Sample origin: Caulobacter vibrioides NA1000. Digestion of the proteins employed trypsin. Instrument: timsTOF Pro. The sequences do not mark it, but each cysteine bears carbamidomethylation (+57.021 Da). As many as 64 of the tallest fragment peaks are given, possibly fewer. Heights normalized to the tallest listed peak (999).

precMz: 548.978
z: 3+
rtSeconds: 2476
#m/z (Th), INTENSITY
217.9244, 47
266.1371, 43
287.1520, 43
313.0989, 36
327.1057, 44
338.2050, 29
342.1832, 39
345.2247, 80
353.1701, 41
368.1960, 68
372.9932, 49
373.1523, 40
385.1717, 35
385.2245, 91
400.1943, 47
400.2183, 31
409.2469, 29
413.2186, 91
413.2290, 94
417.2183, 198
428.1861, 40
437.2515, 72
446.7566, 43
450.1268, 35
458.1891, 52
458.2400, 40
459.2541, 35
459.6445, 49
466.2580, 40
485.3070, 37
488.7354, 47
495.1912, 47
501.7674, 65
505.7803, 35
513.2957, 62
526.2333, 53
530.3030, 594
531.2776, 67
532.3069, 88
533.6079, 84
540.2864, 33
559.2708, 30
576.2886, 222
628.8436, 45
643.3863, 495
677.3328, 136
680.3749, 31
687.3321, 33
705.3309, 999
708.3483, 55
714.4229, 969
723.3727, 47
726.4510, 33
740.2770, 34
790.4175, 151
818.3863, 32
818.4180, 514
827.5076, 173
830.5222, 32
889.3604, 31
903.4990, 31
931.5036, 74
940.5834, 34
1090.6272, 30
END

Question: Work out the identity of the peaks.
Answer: 705.33 (b6), 714.42 (y6), 530.30 (y4), 818.42 (b7), 643.39 (y5), 576.29 (b5), 417.22 (y3), 827.51 (y7), 790.42 (a7), 677.33 (a6), 413.23 (b4), 931.50 (b8), 501.77 (b9++), 400.19 (y3-NH3), 353.17 (b6++), 466.26 (b8++), 342.18 (b3), 940.58 (y8), 687.33 (b6-H2O), 903.50 (a8), 559.27 (b5-NH3)

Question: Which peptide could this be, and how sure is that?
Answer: RANAYELLALINQR
Posterior probability: 99%
Other possibilities: none found

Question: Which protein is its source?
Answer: YbjN domain-containing protein (CCNA_00527, A0A0H3C716), residues 78 to 91.

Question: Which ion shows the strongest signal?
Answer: That's b6 at m/z 705.3309, in other words the first 6 residues (RANAYE), charge 1+.